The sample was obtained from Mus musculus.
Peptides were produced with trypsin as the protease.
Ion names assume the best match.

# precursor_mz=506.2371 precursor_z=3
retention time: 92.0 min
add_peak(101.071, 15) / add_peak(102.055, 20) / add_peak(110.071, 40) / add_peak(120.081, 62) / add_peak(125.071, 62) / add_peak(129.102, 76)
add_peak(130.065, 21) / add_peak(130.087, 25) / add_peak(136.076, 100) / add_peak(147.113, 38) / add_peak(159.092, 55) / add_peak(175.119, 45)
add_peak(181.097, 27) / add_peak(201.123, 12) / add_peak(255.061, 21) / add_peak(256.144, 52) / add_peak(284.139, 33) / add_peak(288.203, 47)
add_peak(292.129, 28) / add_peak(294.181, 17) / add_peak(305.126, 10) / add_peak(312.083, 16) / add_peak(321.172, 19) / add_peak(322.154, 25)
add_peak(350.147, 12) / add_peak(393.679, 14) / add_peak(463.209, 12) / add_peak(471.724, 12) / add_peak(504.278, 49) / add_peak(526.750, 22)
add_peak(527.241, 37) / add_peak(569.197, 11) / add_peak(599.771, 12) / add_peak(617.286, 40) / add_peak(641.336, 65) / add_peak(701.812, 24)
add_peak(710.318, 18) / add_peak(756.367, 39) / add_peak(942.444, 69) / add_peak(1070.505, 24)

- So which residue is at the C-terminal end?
  Arginine (R).

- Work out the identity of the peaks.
  175.119 (y1 +R), 288.203 (y2 +L), 504.278 (y4 +SE), 641.336 (y5 +H), 321.172 (y5(2+)), 756.367 (y6 +D), 942.444 (y7 +W), 471.724 (y7(2+)), 1070.505 (y8 +Q), 617.286 (y9(2+) +Y), 284.139 (b2 +PW), 463.209 (y7-NH3(2+)), 526.750 (y8-H2O(2+)), 527.241 (y8-NH3(2+)), 701.812 (y10-NH3(2+)), 256.144 (a2), 292.129 (YQ internal), 101.071 (immonium Q), 102.055 (immonium E), 110.071 (immonium H), 136.076 (immonium Y), 159.092 (immonium W)

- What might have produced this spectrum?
  PWYQWDHSELR
How sure: 0.99

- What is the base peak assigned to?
  m/z 136.076 is labelled immonium Y, which refers to the immonium ion of tyrosine.

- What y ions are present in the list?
  y1, y2, y4, y5, y6, y7, y8 and y9.

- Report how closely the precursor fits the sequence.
  The calculated m/z is 506.2371, so the error is 0.0 ppm.

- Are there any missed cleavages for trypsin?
  No, none.